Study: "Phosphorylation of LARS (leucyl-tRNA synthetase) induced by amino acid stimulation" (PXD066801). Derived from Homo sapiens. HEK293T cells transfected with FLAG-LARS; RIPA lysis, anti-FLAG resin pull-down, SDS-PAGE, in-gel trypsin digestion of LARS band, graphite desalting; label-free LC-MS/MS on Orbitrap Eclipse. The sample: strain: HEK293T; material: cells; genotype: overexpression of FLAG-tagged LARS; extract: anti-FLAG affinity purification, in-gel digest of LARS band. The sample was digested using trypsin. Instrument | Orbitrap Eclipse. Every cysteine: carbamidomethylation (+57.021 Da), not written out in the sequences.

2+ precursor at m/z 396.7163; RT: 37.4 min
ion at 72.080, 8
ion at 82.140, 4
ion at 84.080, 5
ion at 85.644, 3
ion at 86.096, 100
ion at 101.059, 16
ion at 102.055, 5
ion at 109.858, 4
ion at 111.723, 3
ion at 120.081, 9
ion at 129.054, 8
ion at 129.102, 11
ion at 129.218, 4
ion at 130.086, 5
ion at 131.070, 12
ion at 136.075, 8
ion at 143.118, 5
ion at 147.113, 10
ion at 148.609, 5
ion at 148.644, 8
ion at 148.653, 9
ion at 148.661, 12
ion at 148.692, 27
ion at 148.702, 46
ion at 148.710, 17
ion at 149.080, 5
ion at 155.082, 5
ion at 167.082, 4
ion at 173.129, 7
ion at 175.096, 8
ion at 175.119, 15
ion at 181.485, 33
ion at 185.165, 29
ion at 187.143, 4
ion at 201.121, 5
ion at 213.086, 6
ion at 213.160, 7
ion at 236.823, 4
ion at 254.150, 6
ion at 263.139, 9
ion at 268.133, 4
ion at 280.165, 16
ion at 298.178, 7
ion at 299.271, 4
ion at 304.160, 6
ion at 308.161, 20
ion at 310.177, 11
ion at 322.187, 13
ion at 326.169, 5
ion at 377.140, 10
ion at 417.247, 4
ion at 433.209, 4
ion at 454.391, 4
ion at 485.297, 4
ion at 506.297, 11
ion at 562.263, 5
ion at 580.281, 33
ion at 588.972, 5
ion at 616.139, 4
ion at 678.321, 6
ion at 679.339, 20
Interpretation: LVFGDNK - 0.80; or IVVSSCK - 0.05
Neutral mass: 791.418 Da
Peak annotations, assuming the first: imm(L/I) 86.096, y5 580.281, a2 185.165, y6 679.339, y1-H2O 129.102, y1 147.113, imm(F) 120.081, imm(V) 72.080, b2 213.160, y5-H2O 562.263, imm(K-NH3) 84.080, y1-NH3 130.086, y4 433.209, b4 417.247